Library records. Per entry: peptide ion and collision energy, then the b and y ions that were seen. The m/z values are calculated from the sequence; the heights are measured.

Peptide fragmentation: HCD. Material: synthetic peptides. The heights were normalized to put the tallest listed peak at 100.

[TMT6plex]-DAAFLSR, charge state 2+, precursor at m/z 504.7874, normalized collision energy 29
175.119 -> I=100 = y1
262.151 -> I=8 = y2
345.197 -> I=48 = b1
375.235 -> I=8 = y3
416.234 -> I=16 = b2
487.271 -> I=56 = b3
522.303 -> I=8 = y4
593.341 -> I=8 = y5
634.340 -> I=96 = b4
664.378 -> I=56 = y6
747.424 -> I=72 = b5
834.456 -> I=40 = b6

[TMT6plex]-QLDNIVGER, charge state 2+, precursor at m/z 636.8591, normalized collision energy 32
175.119 -> I=67 = y1
358.229 -> I=42 = b1
361.183 -> I=8 = y3
471.313 -> I=17 = b2
586.340 -> I=83 = b3
687.378 -> I=100 = y6
700.383 -> I=50 = b4
802.405 -> I=17 = y7
813.467 -> I=50 = b5
912.535 -> I=33 = b6
915.489 -> I=33 = y8
969.557 -> I=8 = b7
1098.599 -> I=25 = b8

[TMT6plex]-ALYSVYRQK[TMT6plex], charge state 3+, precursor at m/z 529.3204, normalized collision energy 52
301.207 -> I=100 = b1
330.721 -> I=1 = y3^2
376.276 -> I=40 = y1
414.291 -> I=96 = b2
504.334 -> I=25 = y2
577.355 -> I=53 = b3
664.387 -> I=38 = b4
763.455 -> I=5 = b5
1009.599 -> I=2 = y6

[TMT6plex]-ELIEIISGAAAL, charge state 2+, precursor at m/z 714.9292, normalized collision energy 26
132.102 -> I=6 = y1
203.139 -> I=16 = y2
274.176 -> I=13 = y3
402.235 -> I=3 = y5
489.267 -> I=10 = y6
585.381 -> I=10 = b3
602.351 -> I=3 = y7
714.424 -> I=90 = b4
715.435 -> I=48 = y8
827.508 -> I=100 = b5
940.592 -> I=84 = b6
1027.624 -> I=23 = b7
1084.645 -> I=13 = b8
1155.682 -> I=26 = b9
1226.719 -> I=13 = b10

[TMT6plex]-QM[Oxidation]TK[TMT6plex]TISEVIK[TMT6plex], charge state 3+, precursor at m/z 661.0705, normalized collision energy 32
358.229 -> I=41 = b1
376.276 -> I=66 = y1
482.289 -> I=20 = b4^2
489.360 -> I=61 = y2
532.812 -> I=24 = b5^2
588.428 -> I=33 = y3
589.354 -> I=40 = b6^2
632.870 -> I=25 = b7^2
688.450 -> I=69 = y8^2
697.392 -> I=58 = b8^2
717.471 -> I=33 = y4
738.974 -> I=25 = y9^2
746.926 -> I=46 = b9^2
803.468 -> I=25 = b10^2
804.503 -> I=100 = y5
812.491 -> I=27 = y10^2
1018.635 -> I=23 = y7

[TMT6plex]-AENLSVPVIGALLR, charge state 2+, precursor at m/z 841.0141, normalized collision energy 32
175.119 -> I=46 = y1
288.203 -> I=3 = y2
301.207 -> I=36 = b1
401.287 -> I=3 = y3
430.250 -> I=50 = b2
472.324 -> I=3 = y4
529.346 -> I=12 = y5
544.293 -> I=35 = b3
642.430 -> I=7 = y6
657.377 -> I=43 = b4
741.498 -> I=3 = y7
744.409 -> I=50 = b5
838.551 -> I=85 = y8
843.477 -> I=100 = b6
937.619 -> I=17 = y9
940.530 -> I=2 = b7
1024.651 -> I=45 = y10
1039.599 -> I=19 = b8
1137.735 -> I=19 = y11
1152.683 -> I=11 = b9
1209.704 -> I=4 = b10
1251.778 -> I=29 = y12
1280.741 -> I=8 = b11
1380.821 -> I=23 = y13
1393.825 -> I=6 = b12
1506.909 -> I=12 = b13

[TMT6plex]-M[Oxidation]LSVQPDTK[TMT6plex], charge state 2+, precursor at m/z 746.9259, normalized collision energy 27
376.276 -> I=12 = y1
377.206 -> I=20 = b1
477.323 -> I=100 = y2
490.290 -> I=14 = b2
577.322 -> I=11 = b3
592.350 -> I=2 = y3
676.390 -> I=17 = b4
689.403 -> I=62 = y4
804.449 -> I=30 = b5
817.462 -> I=17 = y5
916.530 -> I=8 = y6
1003.562 -> I=12 = y7
1016.528 -> I=27 = b7
1116.646 -> I=8 = y8

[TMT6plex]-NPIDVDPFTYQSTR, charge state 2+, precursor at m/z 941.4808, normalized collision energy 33
175.119 -> I=6 = y1
276.167 -> I=3 = y2
344.213 -> I=55 = b1
363.199 -> I=2 = y3
441.266 -> I=5 = b2
491.257 -> I=2 = y4
554.350 -> I=7 = b3
669.377 -> I=26 = b4
755.368 -> I=3 = y6
768.445 -> I=5 = b5
883.472 -> I=52 = b6
999.489 -> I=100 = y8
1114.516 -> I=6 = y9
1127.593 -> I=2 = b8
1213.585 -> I=11 = y10
1328.612 -> I=4 = y11
1538.749 -> I=10 = y13

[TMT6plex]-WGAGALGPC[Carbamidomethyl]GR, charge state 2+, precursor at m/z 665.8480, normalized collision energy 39
175.119 -> I=61 = y1
232.140 -> I=18 = y2
416.250 -> I=56 = b1
473.271 -> I=32 = b2
489.224 -> I=16 = y4
544.308 -> I=30 = b3
546.245 -> I=37 = y5
601.330 -> I=50 = b4
659.329 -> I=18 = y6
672.367 -> I=100 = b5
730.366 -> I=14 = y7
785.451 -> I=51 = b6
787.388 -> I=35 = y8
842.472 -> I=72 = b7
858.425 -> I=22 = y9
915.447 -> I=94 = y10

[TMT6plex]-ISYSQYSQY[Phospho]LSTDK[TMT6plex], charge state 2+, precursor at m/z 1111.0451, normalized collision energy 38
343.254 -> I=43 = b1
376.276 -> I=100 = y1
430.286 -> I=35 = b2
491.303 -> I=18 = y2
592.350 -> I=19 = y3
593.350 -> I=24 = b3
679.382 -> I=34 = y4
680.382 -> I=26 = b4
792.466 -> I=16 = y5
808.440 -> I=34 = b5
971.504 -> I=21 = b6
1035.496 -> I=8 = y6
1058.536 -> I=9 = b7
1186.594 -> I=11 = b8
1250.587 -> I=10 = y8
1413.650 -> I=6 = y9
1429.624 -> I=6 = b9
1542.708 -> I=3 = b10
1628.741 -> I=3 = y11
1845.815 -> I=3 = b13
1878.836 -> I=2 = y13

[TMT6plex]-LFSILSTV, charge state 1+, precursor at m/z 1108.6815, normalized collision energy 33
219.134 -> I=1 = y2
419.250 -> I=1 = y4
490.323 -> I=62 = b2
577.355 -> I=100 = b3
690.439 -> I=75 = b4
803.523 -> I=37 = b5
890.555 -> I=12 = b6

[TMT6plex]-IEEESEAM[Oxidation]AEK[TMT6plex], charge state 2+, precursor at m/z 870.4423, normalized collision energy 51
343.254 -> I=94 = b1
376.276 -> I=55 = y1
472.297 -> I=100 = b2
505.318 -> I=18 = y2
576.355 -> I=20 = y3
601.339 -> I=69 = b3
730.382 -> I=57 = b4
817.414 -> I=32 = b5
946.457 -> I=23 = b6
1017.494 -> I=7 = b7

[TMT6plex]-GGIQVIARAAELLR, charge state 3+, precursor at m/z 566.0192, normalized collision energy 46
175.119 -> I=100 = y1
201.147 -> I=1 = y3^2
287.192 -> I=3 = b1
288.203 -> I=7 = y2
344.213 -> I=23 = b2
401.287 -> I=19 = y3
457.297 -> I=49 = b3
506.817 -> I=2 = y9^2
512.827 -> I=6 = b8^2
530.330 -> I=5 = y4
548.345 -> I=4 = b9^2
556.351 -> I=3 = y10^2
583.864 -> I=7 = b10^2
585.356 -> I=78 = b4
601.367 -> I=9 = y5
620.380 -> I=2 = y11^2
648.385 -> I=38 = b11^2
672.404 -> I=16 = y6
684.424 -> I=29 = b5
704.927 -> I=5 = b12^2
705.433 -> I=7 = y13^2
797.508 -> I=7 = b6
868.545 -> I=3 = b7
1095.684 -> I=5 = b9

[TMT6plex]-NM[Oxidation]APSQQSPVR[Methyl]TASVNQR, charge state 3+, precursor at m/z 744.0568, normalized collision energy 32
175.119 -> I=54 = y1
303.178 -> I=8 = y2
344.213 -> I=35 = b1
491.249 -> I=22 = b2
516.289 -> I=7 = y4
562.286 -> I=62 = b3
571.325 -> I=19 = y10^2
603.321 -> I=15 = y5
674.358 -> I=30 = y6
678.871 -> I=6 = y12^2
728.382 -> I=13 = b11^2
742.900 -> I=9 = y13^2
746.370 -> I=12 = b5
775.406 -> I=43 = y7
814.425 -> I=13 = b13^2
834.942 -> I=100 = y15^2
857.941 -> I=23 = b14^2
870.461 -> I=56 = y16^2
874.429 -> I=19 = b6
907.475 -> I=29 = b15^2
943.979 -> I=23 = y17^2
964.497 -> I=24 = b16^2
1002.488 -> I=11 = b7
1028.526 -> I=31 = b17^2